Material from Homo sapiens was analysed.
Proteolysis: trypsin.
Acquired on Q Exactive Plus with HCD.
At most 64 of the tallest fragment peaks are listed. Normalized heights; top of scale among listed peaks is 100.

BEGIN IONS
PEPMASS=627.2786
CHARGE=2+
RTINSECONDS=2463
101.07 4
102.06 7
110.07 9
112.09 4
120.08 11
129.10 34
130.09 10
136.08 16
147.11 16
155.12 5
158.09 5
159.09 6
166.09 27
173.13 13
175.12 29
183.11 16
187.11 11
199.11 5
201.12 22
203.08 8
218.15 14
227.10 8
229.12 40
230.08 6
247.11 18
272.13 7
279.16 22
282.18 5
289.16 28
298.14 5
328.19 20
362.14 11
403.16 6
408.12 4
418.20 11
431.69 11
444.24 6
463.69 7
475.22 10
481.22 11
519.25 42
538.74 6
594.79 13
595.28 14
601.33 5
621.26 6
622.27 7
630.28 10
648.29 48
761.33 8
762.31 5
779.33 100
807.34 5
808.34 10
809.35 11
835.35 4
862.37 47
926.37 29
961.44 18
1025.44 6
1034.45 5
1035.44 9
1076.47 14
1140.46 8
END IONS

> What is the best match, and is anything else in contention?
1. LDVM[Oxidation]METENR	99%

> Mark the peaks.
[(102.06, "immonium E"), (112.09, "immonium R-NH3"), (158.09, "y1-NH3+"), (175.12, "y1+"), (201.12, "a2+"), (229.12, "b2+"), (247.11, "internal VM[Oxidation]"), (272.13, "y2-NH3+"), (289.16, "y2+"), (328.19, "b3+"), (362.14, "internal DVM[Oxidation]"), (408.12, "internal M[Oxidation]ME"), (418.20, "y3+"), (431.69, "y7-CH4SO++"), (463.69, "y7++"), (475.22, "b4+"), (519.25, "y4+"), (595.28, "precursor-CH4SO++"), (630.28, "y5-H2O+"), (648.29, "y5+"), (762.31, "y6-NH3+"), (779.33, "y6+"), (862.37, "y7-CH4SO+"), (926.37, "y7+"), (961.44, "y8-CH4SO+"), (1025.44, "y8+"), (1076.47, "y9-CH4SO+"), (1140.46, "y9+")]

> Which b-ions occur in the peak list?
b2, b3 and b4.

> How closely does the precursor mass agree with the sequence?
m/z (calc) = 627.2787; error = -0.1 ppm.

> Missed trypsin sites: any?
Missed cleavages: none.